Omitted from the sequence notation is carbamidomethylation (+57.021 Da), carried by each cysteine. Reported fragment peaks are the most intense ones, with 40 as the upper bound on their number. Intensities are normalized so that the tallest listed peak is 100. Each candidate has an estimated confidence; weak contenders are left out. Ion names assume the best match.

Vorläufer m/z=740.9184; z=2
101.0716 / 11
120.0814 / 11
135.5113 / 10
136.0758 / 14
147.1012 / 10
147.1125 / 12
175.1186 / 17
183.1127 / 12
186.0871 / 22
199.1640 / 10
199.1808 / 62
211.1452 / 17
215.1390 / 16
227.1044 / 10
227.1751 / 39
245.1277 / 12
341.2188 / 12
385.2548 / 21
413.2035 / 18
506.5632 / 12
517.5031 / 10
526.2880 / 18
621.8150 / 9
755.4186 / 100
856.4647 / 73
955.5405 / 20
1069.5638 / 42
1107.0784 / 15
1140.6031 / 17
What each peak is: 175.1186 = y1 +R, 385.2548 = y3 +PL, 755.4186 = y6 +PCL, 856.4647 = y7 +T, 955.5405 = y8 +V, 1069.5638 = y9 +N, 1140.6031 = y10 +A, 227.1751 = b2 +LL, 341.2188 = b3 +N, 526.2880 = b5 +AN, 199.1808 = a2, 186.0871 = internal-NA, 211.1452 = internal-LP
Hits:
#1 LLNANVTPCLPLR (0.99)
Mods: only the fixed ones | Chemical formula: C65H113N19O18S | Share of listed intensity explained: 71% | Bonds covered: 8 of 12 | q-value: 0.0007

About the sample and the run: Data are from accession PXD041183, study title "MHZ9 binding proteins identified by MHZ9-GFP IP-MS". The sample under study is from Oryza sativa. Seedlings treated with ethylene, proteins extracted in NP-40 IP buffer, GFP-Trap bead immunoprecipitation, elution in SDS loading buffer; LC-MS/MS on a Q Exactive. The enzyme used for digestion was trypsin. Analysis was carried out on Q Exactive.